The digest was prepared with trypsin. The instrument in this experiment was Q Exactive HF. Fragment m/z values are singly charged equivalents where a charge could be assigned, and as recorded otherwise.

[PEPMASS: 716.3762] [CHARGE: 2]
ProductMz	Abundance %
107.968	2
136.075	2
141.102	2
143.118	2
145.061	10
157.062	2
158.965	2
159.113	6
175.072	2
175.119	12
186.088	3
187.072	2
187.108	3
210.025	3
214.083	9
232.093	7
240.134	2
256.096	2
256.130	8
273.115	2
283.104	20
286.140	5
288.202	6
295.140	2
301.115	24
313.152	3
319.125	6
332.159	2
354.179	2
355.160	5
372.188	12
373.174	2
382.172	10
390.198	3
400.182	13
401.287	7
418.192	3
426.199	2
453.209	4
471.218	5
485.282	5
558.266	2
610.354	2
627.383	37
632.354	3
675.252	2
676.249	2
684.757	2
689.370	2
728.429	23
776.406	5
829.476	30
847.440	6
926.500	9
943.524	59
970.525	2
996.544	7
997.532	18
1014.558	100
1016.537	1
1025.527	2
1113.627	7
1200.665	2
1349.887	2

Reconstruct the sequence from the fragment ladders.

The neutral mass of the precursor (m/z 716.3762, 2+) is 1430.738 Da.

The y ladder begins at 19.018 (water plus a proton) and is read from the C-terminus:
y1 175.119: +156.101 = R
y2 288.202: +113.083 = L/I
y3 401.287: +113.085 = L/I
y5 627.383: +226.096 = a gap that may be E + P (this step gives no order)
y6 728.429: +101.046 = T
y7 829.476: +101.047 = T
y8 943.524: +114.048 = N
y9 1014.558: +71.034 = A
y10 1113.627: +99.069 = V
y11 1200.665: +87.038 = S
The whole peptide (MH+) lies 231.08 above the last y ion, matching a gap that may be A + C(+57.02) (this step gives no order)

Reading the b ions from the N-terminus, with a proton (1.007) as the start:
b2 145.061: +144.054 = a gap that may be G + S (this step gives no order)
b3 232.093: +87.032 = S
b4 319.125: +87.032 = S
b5 418.192: +99.067 = V

These steps get as far as [144.054 Da]SSVANTT[226.096 Da]LLR, leaving the gaps open. Mass does not tell L from I, so L stands for either.

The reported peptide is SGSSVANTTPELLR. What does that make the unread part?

The gap of 144.054 is SG, calculated 144.053.
The gap of 226.096 is PE, calculated 226.095.
The whole peptide comes to 1430.737 Da, against 1430.738 measured.

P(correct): 99%
Assigned peaks: 145.061 is b2; 157.062 is internal-SS-H2O; 159.113 is internal-SV-CO; 175.072 is internal-SS; 175.119 is y1; 186.088 is internal-AN; 187.108 is internal-SV; 214.083 is b3-H2O; 232.093 is b3; 288.202 is y2; 301.115 is b4-H2O; 319.125 is b4; 372.188 is internal-SVAN; 390.198 is a5; 400.182 is b5-H2O; 401.287 is y3; 418.192 is b5; 471.218 is b6-H2O; 610.354 is y5-NH3; 627.383 is y5; 728.429 is y6; 829.476 is y7; 926.500 is y8-NH3; 943.524 is y8; 996.544 is y9-H2O; 997.532 is y9-NH3; 1014.558 is y9; 1113.627 is y10; 1200.665 is y11